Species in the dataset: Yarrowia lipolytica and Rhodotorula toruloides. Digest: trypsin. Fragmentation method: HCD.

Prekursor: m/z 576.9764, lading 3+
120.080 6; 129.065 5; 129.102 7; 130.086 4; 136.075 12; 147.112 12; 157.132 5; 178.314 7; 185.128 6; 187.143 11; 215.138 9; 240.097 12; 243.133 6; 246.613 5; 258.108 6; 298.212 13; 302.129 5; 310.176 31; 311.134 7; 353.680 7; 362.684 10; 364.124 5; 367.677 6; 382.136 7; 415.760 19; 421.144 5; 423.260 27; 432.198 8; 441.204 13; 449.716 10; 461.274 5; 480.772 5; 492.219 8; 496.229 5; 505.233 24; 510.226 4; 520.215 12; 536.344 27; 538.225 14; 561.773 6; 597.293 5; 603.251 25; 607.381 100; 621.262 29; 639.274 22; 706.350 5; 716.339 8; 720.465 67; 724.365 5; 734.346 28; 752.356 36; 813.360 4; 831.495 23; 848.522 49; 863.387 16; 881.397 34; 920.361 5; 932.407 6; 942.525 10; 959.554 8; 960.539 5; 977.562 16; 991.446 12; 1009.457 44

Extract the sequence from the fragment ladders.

The 3+ precursor ion, m/z 576.9764, has neutral mass 1727.907 Da.

Start at 19.018 (water plus a proton) and follow the y series from the C-terminus:
y1 147.112: +128.094 = K
y2 310.176: +163.064 = Y
y3 423.260: +113.084 = L/I
y4 536.344: +113.084 = L/I
y5 607.381: +71.037 = A
y6 720.465: +113.084 = L/I
y7 848.522: +128.057 = Q
y8 977.562: +129.040 = E
From the last y ion up to MH+: 751.35 = residues not identified by this step

b-ion ladder, read starting at the N-terminus, from a single proton (1.007):
b(n) 382.136: +381.129 = residues not identified by this step
b(n) 538.225: +156.089 = maybe R, or G + V; order not shown
b(n) 639.274: +101.049 = T
b(n) 752.356: +113.082 = L/I
b(n) 881.397: +129.041 = E
b(n) 1009.457: +128.060 = Q

Reading, N- to C-terminus: (381.129 Da)(156.089 Da)TLEQLALLYK (unresolved stretches are given as masses). I and L are not distinguished.

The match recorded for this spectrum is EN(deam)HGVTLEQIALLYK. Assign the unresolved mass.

381.129 = EN(deam)H (calculated 381.128)
156.089 = GV (calculated 156.090)
The peptide's calculated mass is 1727.909 Da.

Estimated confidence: 95%
Annotated peaks: 129.102 (y1-18), 130.086 (y1-17), 136.075 (imm Y), 147.112 (y1), 157.132 (internal-IA-28), 185.128 (internal-IA), 187.143 (internal-TL-28), 215.138 (internal-TL), 240.097 (internal-EQ-18), 243.133 (internal-LE), 258.108 (internal-EQ), 298.212 (internal-IAL), 310.176 (y2), 311.134 (b6-18^2+), 364.124 (b3-18), 367.677 (b7-18^2+), 382.136 (b3), 421.144 (b4-18), 423.260 (y3), 432.198 (b8-18^2+), 441.204 (b8^2+), 461.274 (internal-ALLY), 480.772 (y8-17^2+), 496.229 (b9-18^2+), 505.233 (b9^2+), 510.226 (a5), 520.215 (b5-18), 536.344 (y4), 538.225 (b5), 561.773 (b10^2+), 597.293 (b11^2+), 607.381 (y5), 621.262 (b6-18), 639.274 (b6), 720.465 (y6), 724.365 (a7), 734.346 (b7-18), 752.356 (b7), 831.495 (y7-17), 848.522 (y7), 863.387 (b8-18), 881.397 (b8), 959.554 (y8-18), 960.539 (y8-17), 977.562 (y8), 991.446 (b9-18), 1009.457 (b9)